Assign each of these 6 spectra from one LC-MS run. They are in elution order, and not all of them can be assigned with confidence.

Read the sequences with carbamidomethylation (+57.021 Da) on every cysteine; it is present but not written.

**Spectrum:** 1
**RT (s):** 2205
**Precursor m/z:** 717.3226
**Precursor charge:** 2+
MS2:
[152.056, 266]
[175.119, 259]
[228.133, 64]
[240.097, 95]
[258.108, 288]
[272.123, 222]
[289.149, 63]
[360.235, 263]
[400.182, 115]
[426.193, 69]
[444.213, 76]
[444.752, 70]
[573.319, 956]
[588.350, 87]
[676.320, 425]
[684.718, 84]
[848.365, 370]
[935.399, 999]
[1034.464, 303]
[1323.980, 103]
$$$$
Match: AAEQVSGDGGQVCR (prob. 90%)
Precursor error: -4.1 ppm
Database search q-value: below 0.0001
Organism: Ruegeria pomeroyi
Residues the ladder does not order: A1-E3, G7-D8, G9-C13
Peaks accounted for:
m/z 175.119: y1
m/z 228.133: int. QV
m/z 240.097: int. EQ-18
m/z 258.108: int. EQ
m/z 272.123: b3
m/z 400.182: b4
m/z 676.320: y6
m/z 848.365: y8
m/z 935.399: y9
m/z 1034.464: y10

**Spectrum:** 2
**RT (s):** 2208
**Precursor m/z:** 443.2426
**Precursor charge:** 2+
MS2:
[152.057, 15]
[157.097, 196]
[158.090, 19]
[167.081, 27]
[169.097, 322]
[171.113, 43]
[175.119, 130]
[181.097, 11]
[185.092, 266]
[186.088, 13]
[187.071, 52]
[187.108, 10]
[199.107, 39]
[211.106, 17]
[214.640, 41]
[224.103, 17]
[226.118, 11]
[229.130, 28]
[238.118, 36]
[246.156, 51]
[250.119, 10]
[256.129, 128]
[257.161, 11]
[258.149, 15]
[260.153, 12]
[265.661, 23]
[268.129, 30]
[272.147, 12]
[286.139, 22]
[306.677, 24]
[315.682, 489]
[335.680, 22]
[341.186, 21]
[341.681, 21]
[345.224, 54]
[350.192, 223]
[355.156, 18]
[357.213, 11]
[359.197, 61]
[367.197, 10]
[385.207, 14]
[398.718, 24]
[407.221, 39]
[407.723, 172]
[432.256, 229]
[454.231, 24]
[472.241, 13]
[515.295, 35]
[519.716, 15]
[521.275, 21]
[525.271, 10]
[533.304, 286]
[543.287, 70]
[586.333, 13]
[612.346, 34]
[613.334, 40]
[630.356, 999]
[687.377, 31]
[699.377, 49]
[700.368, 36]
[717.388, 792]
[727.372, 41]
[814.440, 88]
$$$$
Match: APSPTSVAR (prob. 99%)
Precursor error: -1.1 ppm
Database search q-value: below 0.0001
Organism: Ruegeria pomeroyi
Residues the ladder does not order: none
Peaks accounted for:
m/z 157.097: int. PS-28
m/z 158.090: y1-17
m/z 167.081: int. PS-18
m/z 169.097: b2
m/z 171.113: int. VA
m/z 175.119: y1
m/z 181.097: int. PT-18
m/z 185.092: int. PS
m/z 187.108: int. SV
m/z 199.107: int. PT
m/z 229.130: y2-17
m/z 238.118: b3-18
m/z 246.156: y2
m/z 256.129: b3
m/z 258.149: y5-18^2+
m/z 268.129: int. SPT-18
m/z 286.139: int. SPT
m/z 306.677: y6-18^2+
m/z 315.682: y6^2+
m/z 345.224: y3
m/z 350.192: y7-18^2+
m/z 359.197: y7^2+
m/z 385.207: int. PTSV
m/z 398.718: y8-18^2+
m/z 407.723: y8^2+
m/z 432.256: y4
m/z 454.231: b5
m/z 515.295: y5-18
m/z 533.304: y5
m/z 612.346: y6-18
m/z 613.334: y6-17
m/z 630.356: y6
m/z 699.377: y7-18
m/z 700.368: y7-17
m/z 717.388: y7
m/z 814.440: y8

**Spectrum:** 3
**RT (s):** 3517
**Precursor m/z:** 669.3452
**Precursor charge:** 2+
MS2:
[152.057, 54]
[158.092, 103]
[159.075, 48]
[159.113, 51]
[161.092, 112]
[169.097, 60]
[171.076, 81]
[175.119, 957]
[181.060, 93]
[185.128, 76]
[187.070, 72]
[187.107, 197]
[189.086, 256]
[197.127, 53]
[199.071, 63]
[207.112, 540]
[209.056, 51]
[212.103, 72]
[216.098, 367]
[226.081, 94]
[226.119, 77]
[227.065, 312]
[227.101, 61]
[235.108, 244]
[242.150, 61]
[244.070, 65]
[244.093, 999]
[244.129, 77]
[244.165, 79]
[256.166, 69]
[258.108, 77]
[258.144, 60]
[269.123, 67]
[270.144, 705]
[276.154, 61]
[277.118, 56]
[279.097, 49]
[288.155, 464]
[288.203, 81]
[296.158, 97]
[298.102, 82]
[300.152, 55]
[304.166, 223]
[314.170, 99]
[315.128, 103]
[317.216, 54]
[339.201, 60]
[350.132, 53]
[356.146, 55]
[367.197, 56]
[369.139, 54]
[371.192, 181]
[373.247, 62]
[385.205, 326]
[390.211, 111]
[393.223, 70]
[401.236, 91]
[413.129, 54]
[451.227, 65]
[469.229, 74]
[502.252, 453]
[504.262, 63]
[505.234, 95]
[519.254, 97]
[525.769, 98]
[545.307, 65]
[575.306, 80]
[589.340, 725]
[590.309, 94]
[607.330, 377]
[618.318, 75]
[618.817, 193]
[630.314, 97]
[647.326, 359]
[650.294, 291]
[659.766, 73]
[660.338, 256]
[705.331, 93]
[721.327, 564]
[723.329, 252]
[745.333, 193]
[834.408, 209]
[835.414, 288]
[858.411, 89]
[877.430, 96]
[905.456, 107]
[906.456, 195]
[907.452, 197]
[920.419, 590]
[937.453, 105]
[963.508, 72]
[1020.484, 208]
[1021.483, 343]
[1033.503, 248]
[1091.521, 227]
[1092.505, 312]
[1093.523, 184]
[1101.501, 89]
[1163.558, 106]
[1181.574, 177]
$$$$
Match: TSVISQDFRER (prob. 99%)
Precursor error: +1.7 ppm
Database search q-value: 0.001
Organism: Ruegeria pomeroyi
Residues the ladder does not order: S5-D7, F8-R9
Peaks accounted for:
m/z 158.092: y1-17
m/z 161.092: a2
m/z 171.076: b2-18
m/z 175.119: y1
m/z 189.086: b2
m/z 270.144: b3-18
m/z 288.155: b3
m/z 304.166: y2
m/z 373.247: a4
m/z 401.236: b4
m/z 469.229: y7^2+
m/z 525.769: y8^2+
m/z 575.306: y9^2+
m/z 590.309: y4-17
m/z 607.330: y4
m/z 618.817: y10^2+
m/z 660.338: parent-18^2+
m/z 705.331: y5-17
m/z 920.419: y7-17
m/z 937.453: y7
m/z 1033.503: y8-17
m/z 1163.558: b10
Likely interfering peptide: DQADALAMESQR (2+, m/z 667.80): b2 244.093, b3 315.128, y3 390.211, y4 519.254, y5 650.294, y6 721.327, y7 834.408, y10 1091.521

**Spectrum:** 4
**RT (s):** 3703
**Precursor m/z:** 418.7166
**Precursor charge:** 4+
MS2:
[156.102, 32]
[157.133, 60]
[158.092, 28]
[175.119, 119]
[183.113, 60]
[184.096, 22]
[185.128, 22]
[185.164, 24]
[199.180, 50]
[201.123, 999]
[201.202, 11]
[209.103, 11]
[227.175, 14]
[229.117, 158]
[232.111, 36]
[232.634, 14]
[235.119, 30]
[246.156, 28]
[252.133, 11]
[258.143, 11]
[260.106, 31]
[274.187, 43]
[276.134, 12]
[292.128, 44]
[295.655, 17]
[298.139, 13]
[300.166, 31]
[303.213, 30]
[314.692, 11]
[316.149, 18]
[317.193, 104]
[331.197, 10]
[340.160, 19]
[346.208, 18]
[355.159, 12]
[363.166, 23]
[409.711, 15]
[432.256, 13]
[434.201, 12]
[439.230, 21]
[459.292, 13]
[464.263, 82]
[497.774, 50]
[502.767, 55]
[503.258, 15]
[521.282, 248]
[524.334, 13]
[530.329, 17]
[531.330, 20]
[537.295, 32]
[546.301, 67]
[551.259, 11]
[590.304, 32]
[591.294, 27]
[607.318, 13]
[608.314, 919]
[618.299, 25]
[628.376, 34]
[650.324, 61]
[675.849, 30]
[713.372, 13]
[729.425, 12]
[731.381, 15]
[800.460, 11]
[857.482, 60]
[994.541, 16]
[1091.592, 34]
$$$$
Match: HASESSDALLHHVIR (prob. 55%)
Peaks accounted for:
m/z 158.092: y1-17
m/z 175.119: y1
m/z 209.103: b2
m/z 331.197: y5^2+
m/z 524.334: y4
Likely interfering peptide: TTHVPAIALAQK (3+, m/z 417.25): b3 340.160, y3 346.208, b4 439.230, y4 459.292, y5 530.329, b6 607.318

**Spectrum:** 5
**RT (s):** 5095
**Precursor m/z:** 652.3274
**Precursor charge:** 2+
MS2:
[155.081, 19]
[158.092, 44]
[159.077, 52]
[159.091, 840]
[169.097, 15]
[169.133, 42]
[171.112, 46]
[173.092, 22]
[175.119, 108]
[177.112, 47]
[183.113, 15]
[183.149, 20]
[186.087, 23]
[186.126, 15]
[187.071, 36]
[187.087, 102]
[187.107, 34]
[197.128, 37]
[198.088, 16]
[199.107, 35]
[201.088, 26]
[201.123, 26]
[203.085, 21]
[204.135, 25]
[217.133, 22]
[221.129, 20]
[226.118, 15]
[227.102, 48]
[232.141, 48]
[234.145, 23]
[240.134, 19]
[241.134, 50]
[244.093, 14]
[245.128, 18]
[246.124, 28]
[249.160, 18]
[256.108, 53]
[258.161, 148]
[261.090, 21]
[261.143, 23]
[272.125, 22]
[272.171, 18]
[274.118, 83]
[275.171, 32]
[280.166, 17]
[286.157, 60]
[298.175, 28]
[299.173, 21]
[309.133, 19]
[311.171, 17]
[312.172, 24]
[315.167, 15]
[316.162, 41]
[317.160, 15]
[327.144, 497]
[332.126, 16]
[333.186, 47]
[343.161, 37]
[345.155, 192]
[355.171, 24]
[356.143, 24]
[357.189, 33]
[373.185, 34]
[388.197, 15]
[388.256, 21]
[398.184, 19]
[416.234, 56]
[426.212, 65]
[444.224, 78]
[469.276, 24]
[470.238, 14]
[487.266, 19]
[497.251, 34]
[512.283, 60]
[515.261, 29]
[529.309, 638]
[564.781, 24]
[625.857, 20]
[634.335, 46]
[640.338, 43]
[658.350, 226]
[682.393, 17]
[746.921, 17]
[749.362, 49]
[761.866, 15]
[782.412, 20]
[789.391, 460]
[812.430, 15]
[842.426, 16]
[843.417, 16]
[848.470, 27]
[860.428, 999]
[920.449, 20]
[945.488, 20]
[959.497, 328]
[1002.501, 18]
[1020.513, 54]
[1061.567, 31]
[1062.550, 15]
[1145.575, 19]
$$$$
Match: ASWVAMEPVTGR (prob. 99%)
Precursor error: +0.9 ppm
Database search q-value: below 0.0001
Organism: Ruegeria pomeroyi
Residues the ladder does not order: A1-S2, P8-V9
Peaks accounted for:
m/z 158.092: y1-17
m/z 159.077: b2
m/z 159.091: imm(W)
m/z 169.133: int. PV-28
m/z 171.112: int. VA
m/z 175.119: y1
m/z 183.113: int. VT-18
m/z 197.128: int. PV
m/z 199.107: int. EP-28
m/z 201.123: int. VT
m/z 203.085: int. AM
m/z 227.102: int. EP
m/z 232.141: y2
m/z 246.124: int. SW-28
m/z 256.108: int. SW-18
m/z 258.161: int. WV-28
m/z 261.090: int. ME
m/z 274.118: int. SW
m/z 280.166: int. PVT-18
m/z 286.157: int. WV
m/z 298.175: int. PVT
m/z 316.162: y3-17
m/z 317.160: a3
m/z 327.144: b3-18
m/z 332.126: int. AME
m/z 333.186: y3
m/z 345.155: b3
m/z 373.185: int. SWV
m/z 426.212: b4-18
m/z 444.224: b4
m/z 487.266: a5
m/z 497.251: b5-18
m/z 512.283: y5-17
m/z 515.261: b5
m/z 529.309: y5
m/z 564.781: y10-17^2+
m/z 640.338: y6-18
m/z 658.350: y6
m/z 789.391: y7
m/z 842.426: y8-18
m/z 860.428: y8
m/z 959.497: y9
m/z 1145.575: y10
Likely interfering peptide: DAVGTLDGSAMLR (2+, m/z 653.33): b2 187.071, b4 343.161, y6 634.335, y7 749.362, y10 1020.513

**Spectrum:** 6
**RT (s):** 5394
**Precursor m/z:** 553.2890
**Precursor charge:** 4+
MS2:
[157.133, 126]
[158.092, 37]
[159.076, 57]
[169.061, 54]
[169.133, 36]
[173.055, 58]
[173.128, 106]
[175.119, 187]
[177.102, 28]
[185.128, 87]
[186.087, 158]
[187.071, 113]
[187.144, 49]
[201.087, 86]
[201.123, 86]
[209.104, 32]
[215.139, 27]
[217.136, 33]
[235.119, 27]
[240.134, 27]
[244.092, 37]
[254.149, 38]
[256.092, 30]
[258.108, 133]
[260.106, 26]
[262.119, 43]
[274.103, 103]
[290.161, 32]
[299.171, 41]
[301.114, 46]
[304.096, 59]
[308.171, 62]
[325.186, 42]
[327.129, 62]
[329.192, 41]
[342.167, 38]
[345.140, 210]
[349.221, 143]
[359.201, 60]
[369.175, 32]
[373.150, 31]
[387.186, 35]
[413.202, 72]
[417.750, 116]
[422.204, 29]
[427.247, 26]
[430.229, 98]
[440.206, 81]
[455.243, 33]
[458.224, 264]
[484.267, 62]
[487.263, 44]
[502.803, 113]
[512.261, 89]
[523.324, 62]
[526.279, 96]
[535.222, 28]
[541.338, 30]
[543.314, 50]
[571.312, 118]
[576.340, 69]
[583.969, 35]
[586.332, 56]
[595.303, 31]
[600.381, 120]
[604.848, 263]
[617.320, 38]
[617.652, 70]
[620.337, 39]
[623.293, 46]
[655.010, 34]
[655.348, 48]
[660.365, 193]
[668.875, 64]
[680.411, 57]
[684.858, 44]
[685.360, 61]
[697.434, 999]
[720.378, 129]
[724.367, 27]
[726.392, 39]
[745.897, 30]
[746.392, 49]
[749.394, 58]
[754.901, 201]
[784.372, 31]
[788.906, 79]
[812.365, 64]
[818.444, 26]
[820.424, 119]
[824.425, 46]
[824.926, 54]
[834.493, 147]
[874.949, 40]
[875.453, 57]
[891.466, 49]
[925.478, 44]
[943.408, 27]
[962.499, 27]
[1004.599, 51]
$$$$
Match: ISGEALMGDQGFGLHPPTVKR (prob. 99%)
Precursor error: -2.0 ppm
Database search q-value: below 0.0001
Organism: Ruegeria pomeroyi
Residues the ladder does not order: I1-S2, G3-E4, G13-L14, P17-K20
Peaks accounted for:
m/z 157.133: int. AL-28
m/z 158.092: y1-17
m/z 159.076: int. GE-28
m/z 169.061: int. GE-18
m/z 173.055: int. GD
m/z 173.128: a2
m/z 175.119: y1
m/z 185.128: int. AL
m/z 186.087: int. QG
m/z 187.071: int. GE
m/z 201.087: int. EA
m/z 201.123: b2
m/z 235.119: int. HP
m/z 240.134: b3-18
m/z 244.092: int. DQ
m/z 256.092: int. SGE-18
m/z 258.108: int. GEA
m/z 262.119: int. GFG
m/z 274.103: int. SGE
m/z 301.114: int. GDQ
m/z 304.096: int. MGD
m/z 308.171: int. GLH
m/z 345.140: int. SGEA
m/z 349.221: y6^2+
m/z 369.175: b4-18
m/z 387.186: b4
m/z 417.750: y7^2+
m/z 430.229: a5
m/z 455.243: int. FGLH
m/z 458.224: b5
m/z 502.803: y9^2+
m/z 523.324: int. PPTVK
m/z 543.314: a6
m/z 571.312: b6
m/z 576.340: y10^2+
m/z 600.381: y5
m/z 604.848: y11^2+
m/z 660.365: y12-17^2+
m/z 668.875: y12^2+
m/z 680.411: y6-17
m/z 697.434: y6
m/z 726.392: y13^2+
m/z 745.897: y14-18^2+
m/z 746.392: y14-17^2+
m/z 754.901: y14^2+
m/z 820.424: y15^2+
m/z 834.493: y7
m/z 1004.599: y9

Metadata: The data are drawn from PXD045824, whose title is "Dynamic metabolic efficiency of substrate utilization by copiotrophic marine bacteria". The study covers Alteromonas macleodii and Ruegeria pomeroyi DSS-3. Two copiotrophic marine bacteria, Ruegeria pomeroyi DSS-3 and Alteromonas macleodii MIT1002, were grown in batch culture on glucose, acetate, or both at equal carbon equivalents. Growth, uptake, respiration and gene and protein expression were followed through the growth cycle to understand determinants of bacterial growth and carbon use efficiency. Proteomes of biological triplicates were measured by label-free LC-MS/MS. The sample: strain: DSS-3; material: cells; medium: acetate. enzyme=trypsin. Tandem mass spectra were obtained on Orbitrap Fusion.